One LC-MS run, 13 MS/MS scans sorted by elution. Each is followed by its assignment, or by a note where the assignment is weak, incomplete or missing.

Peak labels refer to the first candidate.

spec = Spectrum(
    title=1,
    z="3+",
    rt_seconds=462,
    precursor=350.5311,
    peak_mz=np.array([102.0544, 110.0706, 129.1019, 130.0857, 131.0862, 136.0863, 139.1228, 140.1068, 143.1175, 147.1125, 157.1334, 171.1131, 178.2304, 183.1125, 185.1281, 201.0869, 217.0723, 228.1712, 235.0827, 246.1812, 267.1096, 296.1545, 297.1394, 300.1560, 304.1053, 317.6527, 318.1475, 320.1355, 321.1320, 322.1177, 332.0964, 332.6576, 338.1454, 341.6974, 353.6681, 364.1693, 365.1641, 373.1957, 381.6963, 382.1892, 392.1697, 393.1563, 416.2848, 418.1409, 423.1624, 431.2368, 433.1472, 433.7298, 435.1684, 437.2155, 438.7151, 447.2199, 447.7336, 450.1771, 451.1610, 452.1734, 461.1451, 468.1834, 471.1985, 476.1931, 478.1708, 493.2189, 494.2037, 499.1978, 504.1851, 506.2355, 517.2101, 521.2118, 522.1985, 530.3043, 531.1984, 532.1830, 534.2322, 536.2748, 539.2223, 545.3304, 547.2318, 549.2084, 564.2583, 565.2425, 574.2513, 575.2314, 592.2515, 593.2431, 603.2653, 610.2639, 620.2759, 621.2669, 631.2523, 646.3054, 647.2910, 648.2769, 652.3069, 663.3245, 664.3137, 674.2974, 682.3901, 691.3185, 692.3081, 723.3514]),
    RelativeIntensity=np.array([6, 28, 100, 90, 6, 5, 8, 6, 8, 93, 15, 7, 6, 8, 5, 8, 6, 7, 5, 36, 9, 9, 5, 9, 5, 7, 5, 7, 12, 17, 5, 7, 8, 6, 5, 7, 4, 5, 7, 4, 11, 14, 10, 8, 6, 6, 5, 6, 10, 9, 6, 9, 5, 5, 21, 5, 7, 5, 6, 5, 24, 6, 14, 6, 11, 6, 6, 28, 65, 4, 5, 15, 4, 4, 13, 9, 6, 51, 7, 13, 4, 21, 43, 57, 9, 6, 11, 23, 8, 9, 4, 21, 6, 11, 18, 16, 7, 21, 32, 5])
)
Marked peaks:
* 147.11 = y1 +K
* 246.18 = y2 +V
* 416.28 = y4 +AV
* 545.33 = y5 +E
* 682.39 = y6 +H
* 341.70 = y6++
* 185.13 = b2 +LA
* 317.65 = b6++
* 129.10 = y1-H2O
* 130.09 = y1-NH3
* 228.17 = y2-H2O
* 157.13 = a2
* 300.16 = int. EAV
* 320.14 = int. HEA-H2O
* 321.13 = int. S(-18.01)NH
* 338.15 = int. HEA
* 392.17 = int. AS(-18.01)NH
* 437.22 = int. HEAV
* 102.05 = imm. E
* 110.07 = imm. H
Interpretation: LAS(-18.01)NHEAVVK
Confidence: fairly confident
Bond coverage: 6 of 9

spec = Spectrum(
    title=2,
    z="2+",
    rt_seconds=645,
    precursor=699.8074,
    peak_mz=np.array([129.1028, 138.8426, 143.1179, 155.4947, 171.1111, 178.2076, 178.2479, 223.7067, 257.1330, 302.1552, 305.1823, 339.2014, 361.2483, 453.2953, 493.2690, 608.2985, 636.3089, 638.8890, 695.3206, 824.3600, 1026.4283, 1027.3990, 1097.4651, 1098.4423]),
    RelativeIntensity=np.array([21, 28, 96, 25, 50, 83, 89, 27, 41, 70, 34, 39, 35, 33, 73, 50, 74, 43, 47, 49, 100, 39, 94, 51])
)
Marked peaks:
* 305.18 = y3 +TGK
* 493.27 = y5 +ST
* 608.30 = y6 +N(+0.98)
* 695.32 = y7 +S
* 824.36 = y8 +E
* 1026.43 = y10 +SD
* 1097.47 = y11 +A
* 171.11 = b2 +GI
* 302.16 = b3 +M
* 129.10 = y1-H2O
* 143.12 = a2
Interpretation: GIMASDESN(+0.98)STTGK
Confidence: confident
Bond coverage: 8 of 13

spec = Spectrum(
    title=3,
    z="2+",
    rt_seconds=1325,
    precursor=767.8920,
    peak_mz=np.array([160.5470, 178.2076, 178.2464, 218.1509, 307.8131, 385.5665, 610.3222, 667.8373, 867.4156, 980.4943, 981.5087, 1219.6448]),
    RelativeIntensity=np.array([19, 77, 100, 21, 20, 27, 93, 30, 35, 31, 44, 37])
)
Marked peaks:
* 218.15 = y2 +AK
* 867.42 = y8
* 980.49 = y9 +I
* 1219.64 = y12 +PAA
* 610.32 = y12++
* 667.84 = y13++ +D
Interpretation: ISDPAAITTPQEAAK and a sodium ion in place of a proton (+21.982 Da), position not fixed by the fragments
Confidence: tentative

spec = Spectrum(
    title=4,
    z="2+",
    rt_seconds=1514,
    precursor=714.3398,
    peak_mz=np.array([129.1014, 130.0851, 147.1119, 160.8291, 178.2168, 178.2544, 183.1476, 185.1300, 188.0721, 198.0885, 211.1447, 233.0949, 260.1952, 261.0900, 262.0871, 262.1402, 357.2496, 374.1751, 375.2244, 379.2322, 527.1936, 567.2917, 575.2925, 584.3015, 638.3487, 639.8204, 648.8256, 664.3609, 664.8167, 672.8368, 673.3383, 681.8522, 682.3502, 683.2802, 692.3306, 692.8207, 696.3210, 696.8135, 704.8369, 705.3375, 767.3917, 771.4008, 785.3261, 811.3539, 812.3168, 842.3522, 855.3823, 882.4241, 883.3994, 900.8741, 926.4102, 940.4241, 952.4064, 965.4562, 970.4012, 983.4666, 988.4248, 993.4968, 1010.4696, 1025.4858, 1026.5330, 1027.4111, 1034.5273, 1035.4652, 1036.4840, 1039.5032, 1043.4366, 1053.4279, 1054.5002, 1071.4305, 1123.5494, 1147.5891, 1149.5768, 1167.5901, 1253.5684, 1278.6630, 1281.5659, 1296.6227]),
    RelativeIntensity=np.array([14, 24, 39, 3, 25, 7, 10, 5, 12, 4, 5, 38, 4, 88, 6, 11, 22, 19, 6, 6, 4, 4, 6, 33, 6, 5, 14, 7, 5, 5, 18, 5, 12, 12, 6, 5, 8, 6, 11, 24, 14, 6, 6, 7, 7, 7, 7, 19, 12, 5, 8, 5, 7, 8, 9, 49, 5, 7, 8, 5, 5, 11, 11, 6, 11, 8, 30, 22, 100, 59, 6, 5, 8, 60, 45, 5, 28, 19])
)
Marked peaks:
* 147.11 = y1 +K
* 260.20 = y2 +I
* 357.25 = y3 +P
* 767.39 = y7
* 882.42 = y8 +D
* 983.47 = y9 +T
* 1054.50 = y10 +A
* 1167.59 = y11 +I
* 584.30 = y11++
* 1296.62 = y12 +E
* 648.83 = y12++
* 261.09 = b2 +ME
* 374.18 = b3 +I
* 812.32 = b7
* 1071.43 = b10 +AST
* 1281.57 = b12 +PI
* 129.10 = y1-H2O
* 130.09 = y1-NH3
* 965.46 = y9-H2O
* 1036.48 = y10-H2O
* 1149.58 = y11-H2O
* 575.29 = y11-H2O++
* 639.82 = y12-H2O++
* 1053.43 = b10-H2O
* 233.09 = a2
* 1043.44 = a10
* 1253.57 = a12
* 705.34 = parent-H2O++
* 183.15 = int. PI-CO
* 185.13 = int. IA
* 211.14 = int. PI
Interpretation: MEIATDEASTPIK with a sodium ion in place of a proton (+21.982 Da); the site is not settled
Confidence: fairly confident

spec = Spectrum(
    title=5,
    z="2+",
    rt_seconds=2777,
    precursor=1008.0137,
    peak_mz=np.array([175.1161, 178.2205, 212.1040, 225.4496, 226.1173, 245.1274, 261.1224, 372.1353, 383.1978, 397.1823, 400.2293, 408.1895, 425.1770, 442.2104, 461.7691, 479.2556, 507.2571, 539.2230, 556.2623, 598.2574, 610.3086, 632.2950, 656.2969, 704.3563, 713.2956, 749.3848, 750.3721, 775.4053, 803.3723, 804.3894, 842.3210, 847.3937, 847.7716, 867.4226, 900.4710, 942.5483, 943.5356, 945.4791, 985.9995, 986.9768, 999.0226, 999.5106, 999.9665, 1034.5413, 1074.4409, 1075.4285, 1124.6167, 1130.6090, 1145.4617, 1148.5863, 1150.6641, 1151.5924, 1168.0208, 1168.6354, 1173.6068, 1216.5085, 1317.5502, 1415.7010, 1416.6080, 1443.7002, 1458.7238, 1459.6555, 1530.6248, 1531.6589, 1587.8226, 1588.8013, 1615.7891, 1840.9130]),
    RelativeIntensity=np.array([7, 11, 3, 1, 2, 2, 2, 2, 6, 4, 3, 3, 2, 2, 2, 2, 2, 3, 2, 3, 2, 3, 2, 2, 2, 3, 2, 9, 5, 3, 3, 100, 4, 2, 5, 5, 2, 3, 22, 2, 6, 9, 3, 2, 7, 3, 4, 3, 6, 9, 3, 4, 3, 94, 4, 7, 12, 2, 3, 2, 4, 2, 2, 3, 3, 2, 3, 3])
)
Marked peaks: none
Interpretation: no peptide assigned

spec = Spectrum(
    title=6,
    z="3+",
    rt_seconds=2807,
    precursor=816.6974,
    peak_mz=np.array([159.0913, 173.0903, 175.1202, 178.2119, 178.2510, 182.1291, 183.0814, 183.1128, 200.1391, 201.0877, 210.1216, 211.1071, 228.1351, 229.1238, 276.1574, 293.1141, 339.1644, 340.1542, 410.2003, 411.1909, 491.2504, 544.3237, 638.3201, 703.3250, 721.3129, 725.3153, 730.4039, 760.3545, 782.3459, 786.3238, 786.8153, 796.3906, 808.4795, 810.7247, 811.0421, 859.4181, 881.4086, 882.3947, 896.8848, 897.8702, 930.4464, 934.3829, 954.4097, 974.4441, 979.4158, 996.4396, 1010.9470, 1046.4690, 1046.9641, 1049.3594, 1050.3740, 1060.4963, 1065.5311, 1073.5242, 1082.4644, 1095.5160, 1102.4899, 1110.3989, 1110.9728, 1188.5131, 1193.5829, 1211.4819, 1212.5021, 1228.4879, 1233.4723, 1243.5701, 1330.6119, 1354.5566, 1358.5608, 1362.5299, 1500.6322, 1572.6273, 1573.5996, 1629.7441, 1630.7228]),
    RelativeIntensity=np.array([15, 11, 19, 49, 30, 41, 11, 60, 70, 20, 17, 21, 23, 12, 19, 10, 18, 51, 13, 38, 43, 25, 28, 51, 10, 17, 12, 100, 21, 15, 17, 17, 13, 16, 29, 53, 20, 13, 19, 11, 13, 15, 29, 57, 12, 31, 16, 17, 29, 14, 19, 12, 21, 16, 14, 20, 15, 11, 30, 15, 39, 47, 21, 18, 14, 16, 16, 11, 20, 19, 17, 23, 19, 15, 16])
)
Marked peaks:
* 276.16 = y2 +EK
* 491.25 = y4 +SQ
* 703.33 = y6 +PD
* 760.35 = y7 +G
* 859.42 = y8 +V
* 974.44 = y9 +D
* 1073.52 = y10 +V
* 1500.63 = y13 +E(+21.98)EF
* 896.88 = y15++ +YE
* 954.41 = y16++ +D
* 1010.95 = y17++ +I
* 1046.47 = y18++ +A
* 1110.97 = y19++ +E
* 228.14 = b2 +QV
* 1228.49 = b10
* 1102.49 = y19-NH3++
* 210.12 = b2-H2O
* 211.11 = b2-NH3
* 339.16 = b3-H2O
* 340.15 = b3-NH3
* 410.20 = b4-H2O
* 411.19 = b4-NH3
* 638.32 = b6-H2O
* 1211.48 = b10-NH3
* 1358.56 = b11-NH3
* 1572.63 = b13-NH3
* 200.14 = a2
* 201.09 = int. EA
* 293.11 = int. YE
* 1046.96 = y18++ M+1
Interpretation: QVEAIDYEEEFVDVGPDSQEK plus a sodium ion in place of a proton (+21.982 Da), site not determined
Confidence: fairly confident

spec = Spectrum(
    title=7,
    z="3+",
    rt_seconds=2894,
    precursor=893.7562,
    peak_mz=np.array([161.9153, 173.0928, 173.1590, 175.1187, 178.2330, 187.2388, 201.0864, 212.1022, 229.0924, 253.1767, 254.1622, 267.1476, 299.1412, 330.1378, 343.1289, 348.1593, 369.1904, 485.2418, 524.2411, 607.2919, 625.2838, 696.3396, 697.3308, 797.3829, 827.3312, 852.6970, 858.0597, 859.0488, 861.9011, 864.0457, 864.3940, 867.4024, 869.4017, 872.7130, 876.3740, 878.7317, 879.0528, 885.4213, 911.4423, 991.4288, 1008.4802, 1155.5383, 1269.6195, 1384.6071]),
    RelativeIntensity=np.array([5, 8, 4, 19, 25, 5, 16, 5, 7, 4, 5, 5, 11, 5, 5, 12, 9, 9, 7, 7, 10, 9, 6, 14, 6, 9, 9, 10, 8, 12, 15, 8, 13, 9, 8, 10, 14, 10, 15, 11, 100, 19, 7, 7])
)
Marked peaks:
* 175.12 = y1 +R
* 524.24 = y4 +YAD
* 625.28 = y5 +T
* 696.34 = y6 +A
* 797.38 = y7 +T
* 1008.48 = y9 +PN
* 1155.54 = y10 +F
* 201.09 = b2 +AE
* 348.16 = b3 +F
* 607.29 = y5-H2O
* 991.43 = y9-NH3
* 173.09 = a2
* 212.10 = int. PN
* 229.09 = int. NN
Interpretation: AEFFGTSGAITVNNNFPNTATYADR selected as M+1
Confidence: fairly confident
Bond coverage: 9 of 24

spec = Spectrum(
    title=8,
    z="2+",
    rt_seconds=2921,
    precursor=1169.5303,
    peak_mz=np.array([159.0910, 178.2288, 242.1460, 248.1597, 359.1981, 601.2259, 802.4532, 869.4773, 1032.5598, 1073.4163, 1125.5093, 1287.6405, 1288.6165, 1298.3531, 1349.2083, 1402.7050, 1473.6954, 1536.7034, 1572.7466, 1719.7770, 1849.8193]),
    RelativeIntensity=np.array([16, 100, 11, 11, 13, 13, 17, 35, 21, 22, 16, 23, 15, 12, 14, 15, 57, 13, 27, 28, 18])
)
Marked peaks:
* 248.16 = y2 +TK
* 1473.70 = y13
* 1572.75 = y14 +V
* 1073.42 = b9
* 359.20 = y3-NH3
* 601.23 = b5-H2O
* 159.09 = imm. W
Interpretation: SDTWEFVADYQTAPSELQTK + a sodium ion in place of a proton (+21.982 Da) (site open)
Confidence: tentative

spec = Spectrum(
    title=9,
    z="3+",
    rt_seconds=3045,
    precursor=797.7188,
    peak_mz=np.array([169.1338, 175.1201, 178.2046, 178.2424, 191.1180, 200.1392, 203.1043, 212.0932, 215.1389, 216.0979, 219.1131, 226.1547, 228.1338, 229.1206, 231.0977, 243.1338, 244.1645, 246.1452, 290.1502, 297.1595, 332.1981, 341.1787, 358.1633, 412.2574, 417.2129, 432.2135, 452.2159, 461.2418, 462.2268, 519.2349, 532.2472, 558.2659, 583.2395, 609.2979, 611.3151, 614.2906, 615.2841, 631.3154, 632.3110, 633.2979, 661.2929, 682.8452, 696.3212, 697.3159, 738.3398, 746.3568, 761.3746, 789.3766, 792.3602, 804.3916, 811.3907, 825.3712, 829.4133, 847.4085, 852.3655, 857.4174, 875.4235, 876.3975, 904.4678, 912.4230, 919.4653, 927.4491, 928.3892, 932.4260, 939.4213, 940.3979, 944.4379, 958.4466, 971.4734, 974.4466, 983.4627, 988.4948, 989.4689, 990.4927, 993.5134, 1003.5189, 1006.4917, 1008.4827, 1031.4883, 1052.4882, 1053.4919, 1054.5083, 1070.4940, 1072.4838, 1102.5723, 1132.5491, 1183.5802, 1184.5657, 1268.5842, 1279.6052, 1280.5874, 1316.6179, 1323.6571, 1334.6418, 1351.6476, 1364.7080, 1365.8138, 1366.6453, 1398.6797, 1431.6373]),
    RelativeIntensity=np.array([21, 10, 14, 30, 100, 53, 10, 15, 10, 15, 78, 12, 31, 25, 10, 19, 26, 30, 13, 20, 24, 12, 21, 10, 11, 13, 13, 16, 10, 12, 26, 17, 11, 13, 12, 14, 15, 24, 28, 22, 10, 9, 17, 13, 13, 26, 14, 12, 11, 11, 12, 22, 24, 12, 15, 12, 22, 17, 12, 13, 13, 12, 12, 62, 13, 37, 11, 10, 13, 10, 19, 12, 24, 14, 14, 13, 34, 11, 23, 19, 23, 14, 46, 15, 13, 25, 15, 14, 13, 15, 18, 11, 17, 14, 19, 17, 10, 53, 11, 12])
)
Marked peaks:
* 246.15 = y2 +NL
* 983.46 = y9
* 1070.49 = y10 +S
* 1183.58 = y11 +I
* 1398.68 = y13 +TN
* 219.11 = b2 +AF
* 332.20 = b3 +L
* 461.24 = b4 +E
* 829.41 = b8
* 1008.48 = b19++
* 228.13 = y2-H2O
* 229.12 = y2-NH3
* 358.16 = y3-NH3
* 919.47 = y9-CH4SO
* 1006.49 = y10-CH4SO
* 1052.49 = y10-H2O
* 1279.61 = y12-H2O
* 1280.59 = y12-NH3
* 615.28 = b6-H2O
* 191.12 = a2
* 417.21 = int. GPVY
* 1053.49 = y10-H2O M+1
Interpretation: AFLEDGPVYTNISGGPHM(+15.99)IENL selected as M+1
Confidence: confident
Bond coverage: 10 of 21

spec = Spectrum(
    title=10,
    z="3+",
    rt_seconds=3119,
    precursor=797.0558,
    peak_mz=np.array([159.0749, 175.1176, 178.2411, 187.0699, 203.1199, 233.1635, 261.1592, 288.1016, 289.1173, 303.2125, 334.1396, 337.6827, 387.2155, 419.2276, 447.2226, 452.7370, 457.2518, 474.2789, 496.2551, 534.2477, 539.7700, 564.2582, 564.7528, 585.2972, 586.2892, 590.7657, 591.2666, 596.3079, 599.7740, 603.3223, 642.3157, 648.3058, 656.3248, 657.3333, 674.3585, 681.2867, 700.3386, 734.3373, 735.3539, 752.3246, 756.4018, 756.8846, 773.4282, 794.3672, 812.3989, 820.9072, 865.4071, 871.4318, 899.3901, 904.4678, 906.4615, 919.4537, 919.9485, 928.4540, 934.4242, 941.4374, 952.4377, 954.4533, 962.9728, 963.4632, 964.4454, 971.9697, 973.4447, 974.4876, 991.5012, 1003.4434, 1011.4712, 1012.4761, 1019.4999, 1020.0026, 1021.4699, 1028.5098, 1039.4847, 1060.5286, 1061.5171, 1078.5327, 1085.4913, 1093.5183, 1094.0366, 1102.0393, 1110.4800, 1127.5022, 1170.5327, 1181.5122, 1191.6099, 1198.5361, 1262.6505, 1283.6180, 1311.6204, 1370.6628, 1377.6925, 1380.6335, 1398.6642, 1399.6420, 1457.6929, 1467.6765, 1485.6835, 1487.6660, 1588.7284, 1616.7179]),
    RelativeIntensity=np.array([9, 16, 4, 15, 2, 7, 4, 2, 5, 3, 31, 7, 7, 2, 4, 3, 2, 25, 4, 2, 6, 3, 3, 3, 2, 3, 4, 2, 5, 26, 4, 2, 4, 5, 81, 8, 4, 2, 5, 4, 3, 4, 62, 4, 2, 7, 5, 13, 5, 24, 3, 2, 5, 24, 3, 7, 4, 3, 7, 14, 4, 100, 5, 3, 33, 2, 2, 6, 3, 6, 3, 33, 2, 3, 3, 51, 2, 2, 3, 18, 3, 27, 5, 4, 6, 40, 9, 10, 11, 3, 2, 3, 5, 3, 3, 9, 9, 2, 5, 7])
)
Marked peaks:
* 175.12 = y1 +R
* 303.21 = y2 +K
* 474.28 = y4 +GN
* 603.32 = y5 +E
* 674.36 = y6 +A
* 337.68 = y6++
* 773.43 = y7 +V
* 387.22 = y7++
* 904.47 = y8 +M
* 452.74 = y8++
* 991.50 = y9 +S
* 496.26 = y9++
* 1078.53 = y10 +S
* 539.77 = y10++
* 1191.61 = y11 +L
* 596.31 = y11++
* 1262.65 = y12 +A
* 700.34 = y13++ +D(+21.98)
* 756.88 = y14++ +L
* 820.91 = y15++ +Q
* 871.43 = y16++ +T
* 928.45 = y17++ +N
* 971.97 = y18++ +S
* 1028.51 = y19++ +L
* 1102.04 = y20++ +F
* 187.07 = b2 +GE
* 334.14 = b3 +F
* 447.22 = b4 +L
* 648.31 = b6 +SN
* 1127.50 = b10
* 1198.54 = b11 +A
* 1311.62 = b12 +L
* 1398.66 = b13 +S
* 1485.68 = b14 +S
* 1616.72 = b15 +M
* 457.25 = y4-NH3
* 586.29 = y5-NH3
* 657.33 = y6-NH3
* 756.40 = y7-NH3
* 974.49 = y9-NH3
* 1060.53 = y10-H2O
* 1061.52 = y10-NH3
* 812.40 = y15-NH3++
* 919.45 = y17-H2O++
* 919.95 = y17-NH3++
* 962.97 = y18-H2O++
* 963.46 = y18-NH3++
* 1019.50 = y19-H2O++
* 1020.00 = y19-NH3++
* 1093.52 = y20-NH3++
* 1110.48 = b10-NH3
* 1181.51 = b11-NH3
* 1380.63 = b13-H2O
* 1467.68 = b14-H2O
* 159.07 = a2
* 419.23 = a4
* 1283.62 = a12
* 1370.66 = a13
* 1457.69 = a14
* 1588.73 = a15
* 233.16 = int. FL-CO
* 261.16 = int. FL
Interpretation: GEFLSNTQLDALSSMVAEGNKR with a sodium ion in place of a proton (+21.982 Da) (unlocalised)
Confidence: fairly confident

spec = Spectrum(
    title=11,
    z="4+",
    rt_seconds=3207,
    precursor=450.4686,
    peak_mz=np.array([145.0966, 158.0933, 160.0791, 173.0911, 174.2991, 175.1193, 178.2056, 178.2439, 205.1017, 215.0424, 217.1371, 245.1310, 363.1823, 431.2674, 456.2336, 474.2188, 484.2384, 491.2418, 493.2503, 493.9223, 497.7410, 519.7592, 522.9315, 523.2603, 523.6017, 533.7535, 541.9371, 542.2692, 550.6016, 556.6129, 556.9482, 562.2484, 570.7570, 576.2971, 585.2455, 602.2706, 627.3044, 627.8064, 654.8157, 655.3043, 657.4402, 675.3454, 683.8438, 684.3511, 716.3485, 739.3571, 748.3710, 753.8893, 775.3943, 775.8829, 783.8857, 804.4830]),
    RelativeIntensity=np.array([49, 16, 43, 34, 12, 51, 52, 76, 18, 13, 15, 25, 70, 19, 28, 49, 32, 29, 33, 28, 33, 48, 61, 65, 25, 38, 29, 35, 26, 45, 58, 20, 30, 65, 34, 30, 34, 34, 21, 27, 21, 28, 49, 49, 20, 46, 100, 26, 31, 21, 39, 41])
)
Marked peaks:
* 175.12 = y1 +R
* 363.18 = y3 +GM
* 491.24 = y4 +Q
* 570.76 = y10++
* 627.30 = y11++ +I
* 683.84 = y12++ +L
* 748.37 = y13++ +E
* 783.89 = y14++ +A
* 158.09 = y1-NH3
* 474.22 = y4-NH3
* 562.25 = y10-NH3++
* 739.36 = y13-H2O++
* 205.10 = a2
* 627.81 = y11++ M+1
* 684.35 = y12++ M+1
Interpretation: MTAELINAIAIEQGMR + a calcium ion in place of two protons (+37.947 Da) (site open)
Confidence: fairly confident

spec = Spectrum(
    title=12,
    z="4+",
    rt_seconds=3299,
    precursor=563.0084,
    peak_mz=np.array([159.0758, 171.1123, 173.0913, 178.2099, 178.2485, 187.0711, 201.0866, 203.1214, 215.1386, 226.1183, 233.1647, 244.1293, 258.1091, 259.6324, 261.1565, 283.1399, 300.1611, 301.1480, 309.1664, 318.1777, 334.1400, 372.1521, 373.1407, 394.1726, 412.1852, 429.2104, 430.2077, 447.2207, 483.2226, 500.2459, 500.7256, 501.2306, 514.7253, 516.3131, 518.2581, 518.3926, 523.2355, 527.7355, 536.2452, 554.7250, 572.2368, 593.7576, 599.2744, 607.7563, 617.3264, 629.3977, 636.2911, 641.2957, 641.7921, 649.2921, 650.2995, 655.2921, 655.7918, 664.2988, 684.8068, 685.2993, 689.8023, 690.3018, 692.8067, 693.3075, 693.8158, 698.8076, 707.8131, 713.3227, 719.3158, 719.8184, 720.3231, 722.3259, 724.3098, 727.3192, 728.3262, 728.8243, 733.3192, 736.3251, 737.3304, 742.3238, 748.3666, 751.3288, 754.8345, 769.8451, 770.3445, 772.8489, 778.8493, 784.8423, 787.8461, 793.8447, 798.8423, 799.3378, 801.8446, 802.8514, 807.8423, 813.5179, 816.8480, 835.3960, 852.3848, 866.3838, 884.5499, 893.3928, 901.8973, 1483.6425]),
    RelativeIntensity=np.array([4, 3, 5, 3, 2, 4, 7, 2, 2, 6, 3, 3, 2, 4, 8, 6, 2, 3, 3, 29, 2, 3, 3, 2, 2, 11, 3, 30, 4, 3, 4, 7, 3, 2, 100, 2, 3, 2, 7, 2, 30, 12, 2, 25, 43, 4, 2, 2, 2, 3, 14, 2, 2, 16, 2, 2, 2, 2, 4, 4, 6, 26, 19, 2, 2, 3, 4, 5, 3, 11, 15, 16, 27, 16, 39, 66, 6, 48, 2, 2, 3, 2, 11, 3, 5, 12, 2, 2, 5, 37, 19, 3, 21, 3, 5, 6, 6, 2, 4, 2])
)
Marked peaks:
* 261.16 = y2 +NK
* 318.18 = y3 +G
* 518.26 = y5 +AE
* 259.63 = y5++
* 617.33 = y6 +V
* 309.17 = y6++
* 748.37 = y7 +M
* 835.40 = y8 +S
* 901.90 = y17++
* 187.07 = b2 +GE
* 334.14 = b3 +F
* 447.22 = b4 +L
* 244.13 = y2-NH3
* 301.15 = y3-NH3
* 500.25 = y5-H2O
* 501.23 = y5-NH3
* 300.16 = y6-H2O++
* 742.32 = y14-NH3++
* 893.39 = y17-NH3++
* 429.21 = b4-H2O
* 1483.64 = b14-H2O
* 159.08 = a2
* 258.11 = int. AEG
* 372.15 = int. AEGN
Interpretation: GEFLSNTQLDALSSMVAEGNK, carrying a calcium ion in place of two protons (+37.947 Da) at an undetermined site
Confidence: tentative

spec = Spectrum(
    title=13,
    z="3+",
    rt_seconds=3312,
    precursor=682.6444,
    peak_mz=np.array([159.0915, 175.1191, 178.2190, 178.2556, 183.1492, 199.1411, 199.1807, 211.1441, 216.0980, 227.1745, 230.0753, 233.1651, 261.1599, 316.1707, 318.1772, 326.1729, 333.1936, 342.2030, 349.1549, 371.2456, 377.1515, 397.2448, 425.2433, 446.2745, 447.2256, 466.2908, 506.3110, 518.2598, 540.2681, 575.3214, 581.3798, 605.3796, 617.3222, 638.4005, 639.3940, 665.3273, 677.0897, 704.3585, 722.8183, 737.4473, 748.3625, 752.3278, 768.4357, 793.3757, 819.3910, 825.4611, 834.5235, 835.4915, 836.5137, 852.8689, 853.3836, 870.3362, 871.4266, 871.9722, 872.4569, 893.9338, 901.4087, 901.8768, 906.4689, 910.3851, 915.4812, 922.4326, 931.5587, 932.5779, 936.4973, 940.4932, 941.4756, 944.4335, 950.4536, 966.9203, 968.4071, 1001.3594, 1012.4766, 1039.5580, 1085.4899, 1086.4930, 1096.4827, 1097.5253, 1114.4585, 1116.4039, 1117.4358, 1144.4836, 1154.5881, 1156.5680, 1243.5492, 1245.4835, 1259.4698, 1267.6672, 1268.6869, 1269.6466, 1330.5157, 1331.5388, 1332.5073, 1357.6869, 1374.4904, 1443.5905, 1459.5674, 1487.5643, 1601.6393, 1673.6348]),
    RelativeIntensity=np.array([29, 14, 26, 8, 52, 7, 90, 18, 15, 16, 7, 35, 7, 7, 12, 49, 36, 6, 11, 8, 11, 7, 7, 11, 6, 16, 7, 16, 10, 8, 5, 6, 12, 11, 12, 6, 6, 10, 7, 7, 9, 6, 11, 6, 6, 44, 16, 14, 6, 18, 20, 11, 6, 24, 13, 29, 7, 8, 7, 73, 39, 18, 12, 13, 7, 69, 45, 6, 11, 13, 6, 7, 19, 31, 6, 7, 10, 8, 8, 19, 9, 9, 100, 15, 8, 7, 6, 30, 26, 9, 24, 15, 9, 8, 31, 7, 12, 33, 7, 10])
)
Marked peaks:
* 333.19 = y2 +WK
* 446.27 = y3 +L
* 575.32 = y4 +E
* 704.36 = y5 +E
* 819.39 = y6 +D
* 1330.52 = y11
* 1443.59 = y12 +I
* 852.87 = y15++ +GGF
* 910.39 = y16++ +D
* 966.92 = y17++ +I
* 227.17 = b2 +LI
* 342.20 = b3 +D
* 1096.48 = b11
* 316.17 = y2-NH3
* 901.88 = y16-NH3++
* 199.18 = a2
* 230.08 = int. DGG
* 159.09 = imm. W
Interpretation: LIDGGFIGEGDMDEELWK, carrying a sodium ion in place of a proton (+21.982 Da) at an undetermined site
Confidence: fairly confident

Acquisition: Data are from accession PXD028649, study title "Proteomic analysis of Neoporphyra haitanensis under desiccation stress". Sample origin: Pyropia haitanensis. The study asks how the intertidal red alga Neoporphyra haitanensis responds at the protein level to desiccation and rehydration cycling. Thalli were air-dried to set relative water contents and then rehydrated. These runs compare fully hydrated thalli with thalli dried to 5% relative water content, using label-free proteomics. Experimental condition: material: thalli; treatment: desiccation to 5% relative water content. Protein digestion was performed with trypsin. Instrument = Orbitrap Fusion Lumos; fragmentation = HCD.